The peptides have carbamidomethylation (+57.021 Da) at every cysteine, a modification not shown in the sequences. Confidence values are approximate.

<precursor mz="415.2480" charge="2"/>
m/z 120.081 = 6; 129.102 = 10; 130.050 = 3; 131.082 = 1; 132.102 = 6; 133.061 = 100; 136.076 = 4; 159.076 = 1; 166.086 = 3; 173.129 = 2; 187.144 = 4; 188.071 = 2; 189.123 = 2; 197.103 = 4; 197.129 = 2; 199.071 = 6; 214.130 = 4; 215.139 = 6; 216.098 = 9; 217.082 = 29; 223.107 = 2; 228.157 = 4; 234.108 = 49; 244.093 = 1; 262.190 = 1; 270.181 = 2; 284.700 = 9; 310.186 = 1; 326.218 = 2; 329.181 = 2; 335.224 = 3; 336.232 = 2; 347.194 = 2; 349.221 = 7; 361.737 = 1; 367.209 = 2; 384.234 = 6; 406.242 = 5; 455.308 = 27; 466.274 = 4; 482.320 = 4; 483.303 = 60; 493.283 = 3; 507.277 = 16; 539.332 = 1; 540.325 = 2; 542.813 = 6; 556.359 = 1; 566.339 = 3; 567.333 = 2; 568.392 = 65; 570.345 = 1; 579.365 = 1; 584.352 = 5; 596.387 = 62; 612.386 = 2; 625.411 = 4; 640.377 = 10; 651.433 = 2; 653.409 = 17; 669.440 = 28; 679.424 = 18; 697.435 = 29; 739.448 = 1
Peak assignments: y1 +N at 133.061; y2 +T at 234.108; y3 +I at 347.194; b2 +GR at 214.130; b4 +IG at 384.234; b5 +V at 483.303; b6 +I at 596.387; b7 +T at 697.435; b7++ at 349.221; y2-H2O at 216.098; y2-NH3 at 217.082; y3-H2O at 329.181; b2-NH3 at 197.103; b3-NH3 at 310.186; b4-NH3 at 367.209; b5-NH3 at 466.274; b6-NH3 at 579.365; b7-H2O at 679.424; a5 at 455.308; a6 at 568.392; a7 at 669.440; parent-H2O++ at 406.242; internal IT-CO at 187.144; internal IT-H2O at 197.129; internal IT at 215.139; internal IGV at 270.181
Candidate: GRIGVITN
How sure: 0.99
Mods: none | Elemental formula: C35H64N12O11 | Monoisotopic mass: 828.4818 Da | Precursor error: -0.4 ppm | Intensity explained: 77% | Bond coverage: 5 of 7 | Neutral mass: 828.481 Da | Residues the ladder does not order: G1-R2, I3-G4

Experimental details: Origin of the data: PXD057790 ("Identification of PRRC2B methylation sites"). Organism of origin: Homo sapiens. Recorded for this sample: strain: HEK 293T; extract: chymotrypsin digest. Digest: chymotrypsin. Fragmentation was carried out by HCD, with Q Exactive as the instrument.